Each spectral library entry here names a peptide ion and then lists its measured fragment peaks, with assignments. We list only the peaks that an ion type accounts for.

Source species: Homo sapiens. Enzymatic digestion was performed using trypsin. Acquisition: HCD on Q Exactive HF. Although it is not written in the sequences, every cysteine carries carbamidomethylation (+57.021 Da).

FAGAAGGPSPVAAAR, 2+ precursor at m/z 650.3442
[882.48,100] [y10], [953.51,100] [y11], [120.08,78] [immonium F], [276.13,71] [b3], [768.43,53] [y8], [825.46,48] [y9], [219.11,23] [b2], [319.18,22] [a4],
[584.35,20] [y6], [175.12,16] [y1], [1081.57,15] [y13], [191.12,15] [a2], [347.17,11] [b4], [200.10,11] [int(AGA)]
P(correct): 99%

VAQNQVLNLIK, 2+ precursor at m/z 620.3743
[101.07,100] [immonium Q], [86.10,84] [immonium L/I], [941.57,77] [y8], [600.41,59] [y5], [143.12,57] [a2], [147.11,50] [y1], [699.48,45] [y6], [171.11,41] [b2],
[487.32,40] [y4], [827.54,31] [y7], [260.20,28] [y2], [243.11,25] [int(QN)], [200.10,24] [int(AQ)], [129.10,22] [y1-H2O], [228.13,22] [int(QV)], [1069.63,20] [y9],
[341.22,19] [int(QVL)], [130.09,13] [y1-NH3], [373.28,11] [y3], [299.17,8] [b3], [413.21,7] [b4], [1140.66,7] [y10], [342.17,7] [int(NQV)], [924.55,7] [y8-NH3]
P(correct): 99%